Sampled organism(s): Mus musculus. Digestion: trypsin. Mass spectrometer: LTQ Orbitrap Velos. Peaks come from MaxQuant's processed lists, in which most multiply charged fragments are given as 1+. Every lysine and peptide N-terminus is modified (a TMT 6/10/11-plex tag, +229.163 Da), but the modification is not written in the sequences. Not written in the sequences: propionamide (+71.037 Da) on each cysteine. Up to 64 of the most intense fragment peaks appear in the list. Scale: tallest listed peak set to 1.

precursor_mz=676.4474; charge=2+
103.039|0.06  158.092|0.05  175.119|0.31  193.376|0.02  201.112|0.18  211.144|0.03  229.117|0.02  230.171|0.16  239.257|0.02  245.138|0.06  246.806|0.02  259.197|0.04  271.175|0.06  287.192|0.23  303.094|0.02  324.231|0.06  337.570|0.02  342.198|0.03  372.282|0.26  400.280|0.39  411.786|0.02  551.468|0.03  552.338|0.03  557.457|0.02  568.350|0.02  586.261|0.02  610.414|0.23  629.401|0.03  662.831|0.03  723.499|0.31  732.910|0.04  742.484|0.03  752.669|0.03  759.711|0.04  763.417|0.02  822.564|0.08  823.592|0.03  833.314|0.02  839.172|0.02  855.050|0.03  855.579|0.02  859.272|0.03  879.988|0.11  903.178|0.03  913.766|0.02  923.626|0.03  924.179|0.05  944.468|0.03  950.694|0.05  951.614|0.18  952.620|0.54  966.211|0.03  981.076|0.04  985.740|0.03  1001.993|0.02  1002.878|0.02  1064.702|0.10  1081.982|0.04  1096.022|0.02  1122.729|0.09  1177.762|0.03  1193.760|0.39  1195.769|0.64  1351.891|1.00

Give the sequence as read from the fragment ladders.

Precursor record: m/z 676.4474 | charge 2+ | neutral mass 1350.880 Da.

Stepping through the y ions from the C-terminus, beginning from water plus a proton (19.018):
y1 175.119: +156.101 = R
y 629.401: +454.282 = a gap, not read here
y 742.484: +113.083 = L/I
y 855.579: +113.095 = L/I
y 952.620: +97.041 = P
Whole peptide (MH+) minus the last y ion: 399.27 = a gap consistent with A + V, or G + L/I, after taking off the terminal +229.16

Start at 1.007 (a proton) and follow the b series from the N-terminus:
b1 287.192: +286.185 = G with the terminal +229.16
b2 400.280: +113.088 = L/I
b4 610.414: +210.134 = a gap consistent with L/I + P
b5 723.499: +113.085 = L/I
b6 822.564: +99.065 = V
b7 951.614: +129.050 = E
b8 1064.702: +113.088 = L/I
From the last b ion to the whole peptide (MH+, less water): 269.17 = a gap consistent with L/I + R

From b 1064.702, y 175.119 and the neutral mass: 113.07 = L/I

The matched peptide is GLPILVELLR, calculated mass 1350.880 Da. The mass differences alone cannot distinguish L from I.

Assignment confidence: very high, 99%
Ion assignments: 175.12 y1, 629.40 y5, 742.48 y6, 855.58 y7, 952.62 y8, 287.19 b1, 400.28 b2, 610.41 b4, 723.50 b5, 822.56 b6, 951.61 b7, 1064.70 b8, 158.09 y1-NH3, 271.18 y2-NH3, 259.20 a1, 372.28 a2, 1351.89 prec, 211.14 internal LP, 229.12 internal VE, 324.23 internal LPI, 552.34 internal PILVE, 230.17 whole tag